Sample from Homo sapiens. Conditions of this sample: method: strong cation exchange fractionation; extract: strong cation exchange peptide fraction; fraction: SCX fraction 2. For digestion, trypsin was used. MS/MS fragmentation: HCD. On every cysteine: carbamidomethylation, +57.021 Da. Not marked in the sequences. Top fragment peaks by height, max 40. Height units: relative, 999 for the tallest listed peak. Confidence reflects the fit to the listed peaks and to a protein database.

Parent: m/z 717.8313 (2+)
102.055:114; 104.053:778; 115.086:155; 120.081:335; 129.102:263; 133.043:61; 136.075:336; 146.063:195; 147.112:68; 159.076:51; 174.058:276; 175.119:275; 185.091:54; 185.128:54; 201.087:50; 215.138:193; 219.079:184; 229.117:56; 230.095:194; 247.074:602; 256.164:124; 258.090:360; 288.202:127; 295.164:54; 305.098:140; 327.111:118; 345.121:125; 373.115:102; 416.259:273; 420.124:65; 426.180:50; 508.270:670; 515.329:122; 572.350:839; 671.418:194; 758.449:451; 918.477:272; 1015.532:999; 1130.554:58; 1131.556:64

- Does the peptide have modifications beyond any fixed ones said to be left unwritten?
  Yes, it has acetylation on the N-terminus.

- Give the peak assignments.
  175.119  y1
288.202  y2
416.259  y3
515.329  y4
572.350  y5
671.418  y6
758.449  y7
918.477  y8
1015.532  y9
508.270  y9^2
1130.554  y10
174.058  b1
305.098  b2
420.124  b3
146.063  a1
219.079  int MD-CO
230.095  int PC-CO
247.074  int MD
256.164  int VGV
258.090  int PC
327.111  int PCS-H2O
345.121  int PCS
373.115  int DPC
104.053  imm(M)
133.043  imm(C(cam))
1131.556  y10 13C

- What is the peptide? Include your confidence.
  (+42.01)-MMDPCSVGVQLR
Match probability: 99%

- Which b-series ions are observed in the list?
  b1, b2 and b3.

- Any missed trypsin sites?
  None were missed.

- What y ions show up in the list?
  y1, y2, y3, y4, y5, y6, y7, y8, y9 and y10.